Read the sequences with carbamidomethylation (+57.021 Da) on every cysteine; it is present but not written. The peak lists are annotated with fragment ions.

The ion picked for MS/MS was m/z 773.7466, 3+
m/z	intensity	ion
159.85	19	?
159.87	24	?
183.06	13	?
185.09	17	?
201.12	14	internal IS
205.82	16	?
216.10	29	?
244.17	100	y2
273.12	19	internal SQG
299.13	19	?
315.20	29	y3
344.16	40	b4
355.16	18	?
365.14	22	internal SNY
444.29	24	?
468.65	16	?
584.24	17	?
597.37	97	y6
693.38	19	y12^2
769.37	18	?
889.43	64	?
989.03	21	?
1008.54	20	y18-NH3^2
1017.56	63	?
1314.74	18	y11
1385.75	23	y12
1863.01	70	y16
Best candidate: ASQGISNYLAWFQQKPGKAPK
Conf.: 0.90
Mods: none
Chemical formula: C107H163N29O29
Mass error: +0.4 ppm
Backbone bonds with an ion: 7 of 20
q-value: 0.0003
From protein: Immunoglobulin kappa variable 1-16 (IGKV1-16, P04430)
Location: 47-67

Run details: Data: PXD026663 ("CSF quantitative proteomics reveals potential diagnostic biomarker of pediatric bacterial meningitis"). The sample originates from Homo sapiens. Experimental condition: material: cerebrospinal fluid. Digestion was done with trypsin. Instrument of acquisition: Q Exactive. The software merged each recognised isotope cluster into one peak at charge 1.